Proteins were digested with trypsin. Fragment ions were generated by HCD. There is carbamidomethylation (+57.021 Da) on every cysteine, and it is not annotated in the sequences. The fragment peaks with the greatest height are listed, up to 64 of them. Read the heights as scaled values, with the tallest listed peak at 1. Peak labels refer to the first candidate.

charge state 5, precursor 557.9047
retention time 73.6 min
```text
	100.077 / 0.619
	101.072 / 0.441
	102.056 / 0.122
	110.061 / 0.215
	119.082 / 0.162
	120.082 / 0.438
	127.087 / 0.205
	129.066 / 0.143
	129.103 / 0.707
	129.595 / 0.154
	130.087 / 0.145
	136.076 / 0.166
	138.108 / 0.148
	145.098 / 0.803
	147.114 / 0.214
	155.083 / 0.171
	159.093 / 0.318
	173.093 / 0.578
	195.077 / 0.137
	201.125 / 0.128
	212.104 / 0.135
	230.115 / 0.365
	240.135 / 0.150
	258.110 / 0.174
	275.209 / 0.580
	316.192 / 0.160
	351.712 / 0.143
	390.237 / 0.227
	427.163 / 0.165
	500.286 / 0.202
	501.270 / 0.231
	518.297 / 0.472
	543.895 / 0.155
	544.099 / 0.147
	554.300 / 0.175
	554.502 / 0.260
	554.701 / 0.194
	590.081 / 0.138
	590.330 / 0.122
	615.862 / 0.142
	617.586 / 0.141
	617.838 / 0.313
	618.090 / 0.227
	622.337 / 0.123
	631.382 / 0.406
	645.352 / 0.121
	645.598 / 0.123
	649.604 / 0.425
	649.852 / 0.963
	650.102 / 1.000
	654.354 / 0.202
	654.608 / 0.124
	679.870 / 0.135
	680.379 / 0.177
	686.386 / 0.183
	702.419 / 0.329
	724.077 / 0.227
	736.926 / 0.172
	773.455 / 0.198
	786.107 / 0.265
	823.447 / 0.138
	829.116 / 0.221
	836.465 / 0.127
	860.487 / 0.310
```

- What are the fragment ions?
  147.11 y1 | 275.21 y2 | 138.11 y2²⁺ | 390.24 y3 | 518.30 y4 | 631.38 y5 | 316.19 y5²⁺ | 702.42 y6 | 351.71 y6²⁺ | 773.46 y7 | 860.49 y8 | 615.86 y11²⁺ | 680.38 y12²⁺ | 736.93 y13²⁺ | 836.47 y15²⁺ | 686.39 y18³⁺ | 724.08 y19³⁺ | 786.11 y20³⁺ | 829.12 y21³⁺ | 173.09 b2 | 129.10 y1-H2O | 130.09 y1-NH3 | 129.60 y2-NH3²⁺ | 500.29 y4-H2O | 501.27 y4-NH3 | 155.08 b2-H2O | 145.10 a2 | 554.30 prec-H2O⁵⁺ | 554.50 prec-NH3⁵⁺ | 201.13 internal LS | 212.10 internal TQ-H2O | 230.12 internal TQ | 258.11 internal QE | 101.07 imm. Q | 102.06 imm. E | 159.09 imm. W | 554.70 prec-NH3⁵⁺ isotope

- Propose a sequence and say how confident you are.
  ATQEWLEKQAQLEKELSAALQDKK (0.99)